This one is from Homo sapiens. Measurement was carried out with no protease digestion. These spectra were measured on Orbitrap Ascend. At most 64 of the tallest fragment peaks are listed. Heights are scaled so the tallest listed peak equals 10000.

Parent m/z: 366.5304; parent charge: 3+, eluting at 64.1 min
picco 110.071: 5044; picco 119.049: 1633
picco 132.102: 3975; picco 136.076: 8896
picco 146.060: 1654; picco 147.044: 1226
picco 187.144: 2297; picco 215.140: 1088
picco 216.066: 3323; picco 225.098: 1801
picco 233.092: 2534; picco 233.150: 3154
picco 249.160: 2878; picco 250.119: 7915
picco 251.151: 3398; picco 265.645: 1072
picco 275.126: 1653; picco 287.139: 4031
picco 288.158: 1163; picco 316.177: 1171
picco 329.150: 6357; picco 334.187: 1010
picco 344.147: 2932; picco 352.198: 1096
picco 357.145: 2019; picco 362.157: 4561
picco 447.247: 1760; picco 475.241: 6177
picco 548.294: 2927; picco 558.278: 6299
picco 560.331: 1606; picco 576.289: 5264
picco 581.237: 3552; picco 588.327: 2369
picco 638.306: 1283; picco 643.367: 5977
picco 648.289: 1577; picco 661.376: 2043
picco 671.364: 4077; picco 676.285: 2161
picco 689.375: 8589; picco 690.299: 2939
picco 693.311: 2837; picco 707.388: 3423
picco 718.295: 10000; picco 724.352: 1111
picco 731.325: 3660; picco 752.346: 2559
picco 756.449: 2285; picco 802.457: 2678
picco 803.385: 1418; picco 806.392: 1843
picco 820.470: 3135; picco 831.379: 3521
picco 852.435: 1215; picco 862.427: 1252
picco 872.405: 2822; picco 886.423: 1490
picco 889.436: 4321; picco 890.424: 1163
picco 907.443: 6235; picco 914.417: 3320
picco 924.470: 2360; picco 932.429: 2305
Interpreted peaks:
132.102	y1 +I
233.150	y2 +T
707.388	y6
820.470	y7 +L
752.346	b6
215.140	y2-H2O
689.375	y6-H2O
802.457	y7-H2O
250.119	a2
724.352	a6
334.187	internal-HLT-H2O
344.147	internal-SHH-H2O
352.198	internal-HLT
362.157	internal-SHH
475.241	internal-LSHH
110.071	imm. H
136.076	imm. Y
Rank 1: NYLSHHLTI, secure
Chemical formula: C50H76N14O14
Theoretical neutral mass: 1096.5665 Da
Mass error: +2.6 ppm
Backbone bonds with an ion: 5 of 8
Order not fixed by the main ion series: N1-Y2, S4-H6